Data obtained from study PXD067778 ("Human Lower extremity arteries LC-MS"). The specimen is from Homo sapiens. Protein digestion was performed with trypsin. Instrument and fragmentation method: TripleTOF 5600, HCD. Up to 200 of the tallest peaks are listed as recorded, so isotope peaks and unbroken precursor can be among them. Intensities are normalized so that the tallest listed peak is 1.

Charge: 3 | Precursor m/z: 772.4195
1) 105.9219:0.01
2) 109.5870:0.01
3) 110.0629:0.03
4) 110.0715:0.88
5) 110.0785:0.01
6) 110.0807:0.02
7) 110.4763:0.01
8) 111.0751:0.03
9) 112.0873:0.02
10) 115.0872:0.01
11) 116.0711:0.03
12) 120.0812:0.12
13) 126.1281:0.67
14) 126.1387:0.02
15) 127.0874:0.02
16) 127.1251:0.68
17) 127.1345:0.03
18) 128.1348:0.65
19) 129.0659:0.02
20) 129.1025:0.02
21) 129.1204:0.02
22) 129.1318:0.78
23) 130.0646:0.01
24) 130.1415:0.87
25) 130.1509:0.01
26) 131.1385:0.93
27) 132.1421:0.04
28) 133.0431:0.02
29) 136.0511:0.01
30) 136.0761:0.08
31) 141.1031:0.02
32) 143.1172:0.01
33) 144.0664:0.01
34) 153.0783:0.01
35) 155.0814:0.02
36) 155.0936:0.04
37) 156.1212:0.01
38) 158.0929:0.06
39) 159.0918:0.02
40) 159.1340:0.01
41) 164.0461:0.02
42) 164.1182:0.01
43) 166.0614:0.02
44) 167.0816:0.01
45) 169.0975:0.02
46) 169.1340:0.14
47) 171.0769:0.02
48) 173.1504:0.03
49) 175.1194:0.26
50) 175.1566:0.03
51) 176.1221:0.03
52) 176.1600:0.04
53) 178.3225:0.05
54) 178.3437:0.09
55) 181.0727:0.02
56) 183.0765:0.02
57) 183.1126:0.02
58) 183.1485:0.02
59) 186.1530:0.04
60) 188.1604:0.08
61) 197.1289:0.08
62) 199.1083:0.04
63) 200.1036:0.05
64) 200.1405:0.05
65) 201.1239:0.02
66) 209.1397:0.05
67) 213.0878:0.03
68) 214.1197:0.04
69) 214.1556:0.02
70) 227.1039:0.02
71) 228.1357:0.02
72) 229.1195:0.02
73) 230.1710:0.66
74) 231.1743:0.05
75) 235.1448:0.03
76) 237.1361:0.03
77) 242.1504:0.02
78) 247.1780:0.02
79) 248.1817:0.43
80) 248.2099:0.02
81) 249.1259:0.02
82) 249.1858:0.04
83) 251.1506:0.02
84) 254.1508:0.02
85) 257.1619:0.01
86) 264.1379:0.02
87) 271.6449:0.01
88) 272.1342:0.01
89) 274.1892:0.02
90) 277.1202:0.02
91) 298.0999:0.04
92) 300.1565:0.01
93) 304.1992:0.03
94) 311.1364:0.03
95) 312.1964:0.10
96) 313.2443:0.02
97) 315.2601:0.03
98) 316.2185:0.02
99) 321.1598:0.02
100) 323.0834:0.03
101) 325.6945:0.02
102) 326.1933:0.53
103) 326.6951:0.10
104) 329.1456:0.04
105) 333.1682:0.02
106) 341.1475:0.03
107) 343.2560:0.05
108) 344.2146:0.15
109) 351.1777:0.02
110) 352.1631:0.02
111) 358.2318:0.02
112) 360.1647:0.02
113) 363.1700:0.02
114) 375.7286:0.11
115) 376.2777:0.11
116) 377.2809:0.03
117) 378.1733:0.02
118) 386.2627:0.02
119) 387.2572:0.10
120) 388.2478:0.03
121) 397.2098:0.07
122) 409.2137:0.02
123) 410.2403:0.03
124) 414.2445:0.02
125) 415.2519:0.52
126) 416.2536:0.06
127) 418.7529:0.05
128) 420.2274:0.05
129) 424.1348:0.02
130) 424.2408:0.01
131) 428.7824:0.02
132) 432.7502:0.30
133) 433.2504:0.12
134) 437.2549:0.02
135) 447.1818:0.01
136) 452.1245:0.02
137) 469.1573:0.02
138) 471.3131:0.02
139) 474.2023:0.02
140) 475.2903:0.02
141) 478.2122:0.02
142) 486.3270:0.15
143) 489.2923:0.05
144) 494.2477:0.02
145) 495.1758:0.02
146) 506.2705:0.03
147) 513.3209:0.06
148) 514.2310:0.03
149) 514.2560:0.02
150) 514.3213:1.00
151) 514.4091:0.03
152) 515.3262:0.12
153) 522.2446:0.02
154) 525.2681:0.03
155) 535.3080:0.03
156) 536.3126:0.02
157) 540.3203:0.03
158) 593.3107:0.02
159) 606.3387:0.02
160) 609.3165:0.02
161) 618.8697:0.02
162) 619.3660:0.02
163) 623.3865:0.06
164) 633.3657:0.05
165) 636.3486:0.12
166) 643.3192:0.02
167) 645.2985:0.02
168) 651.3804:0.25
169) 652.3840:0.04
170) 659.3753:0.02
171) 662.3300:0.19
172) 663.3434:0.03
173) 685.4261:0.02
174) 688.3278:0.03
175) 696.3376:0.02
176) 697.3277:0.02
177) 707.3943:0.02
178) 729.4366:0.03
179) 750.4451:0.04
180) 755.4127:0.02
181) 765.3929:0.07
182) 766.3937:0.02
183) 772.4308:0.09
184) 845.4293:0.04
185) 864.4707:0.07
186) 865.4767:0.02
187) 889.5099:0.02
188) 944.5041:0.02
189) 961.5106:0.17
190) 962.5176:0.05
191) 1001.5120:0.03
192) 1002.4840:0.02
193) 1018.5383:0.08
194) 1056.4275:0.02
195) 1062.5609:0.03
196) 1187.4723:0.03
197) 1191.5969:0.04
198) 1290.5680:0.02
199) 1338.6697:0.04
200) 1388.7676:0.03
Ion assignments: 175.1194: y_1; 274.1892: y_2; 437.2549: y_3; 636.3486: y_5; 765.3929: y_6; 961.5106: y_8; 1062.5609: y_9; 1191.5969: y_10; 1338.6697: y_11; 344.2146: b_1; 415.2519: b_2; 514.3213: b_3; 651.3804: b_4; 326.1933: b_4^2; 750.4451: b_5; 375.7286: b_5^2; 432.7502: b_6^2; 489.2923: b_7^2; 158.0929: y_1-NH3; 257.1619: y_2-NH3; 420.2274: y_3-NH3; 633.3657: b_4-H2O; 424.2408: b_6-NH3^2; 316.2185: a_1; 387.2572: a_2; 486.3270: a_3; 623.3865: a_4; 169.1340: internal PV-CO; 197.1289: internal PV; 199.1083: internal TP; 200.1036: internal AQ; 200.1405: internal NL-CO; 201.1239: internal VE-CO; 209.1397: internal VH-CO; 214.1197: internal VN; 228.1357: internal NL; 229.1195: internal VE; 237.1361: internal VH; 249.1259: internal FE-CO; 277.1202: internal FE; 300.1565: internal VEA; 311.1364: internal EAQ-H2O; 329.1456: internal EAQ; 351.1777: internal HVN; 363.1700: internal AQY; 397.2098: internal PVEA; 525.2681: internal PVEAQ; 688.3278: internal PVEAQY; 110.0715: imm. H; 112.0873: imm. R-NH3; 120.0812: imm. F; 136.0761: imm. Y; 230.1710: tag ion; 126.1281: tag reporter; 127.1251: tag reporter; 127.1345: tag reporter; 128.1348: tag reporter; 129.1318: tag reporter; 130.1415: tag reporter; 131.1385: tag reporter; 132.1421: tag reporter M+1; 176.1221: y_1 M+1; 231.1743: tag ion M+1; 326.6951: b_4^2 M+1; 416.2536: b_2 M+1; 433.2504: b_6^2 M+1; 515.3262: b_3 M+1; 652.3840: b_4 M+1; 766.3937: y_6 M+1; 962.5176: y_8 M+1
Suggested sequence: (tmt)-NAVHVNLFETPVEAQYVR, 0.99
Share of listed intensity explained: 75% | Cleavages seen: 15 of 17 | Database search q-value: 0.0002 | Order not shown by the fragments: P11-V12, A14-Q15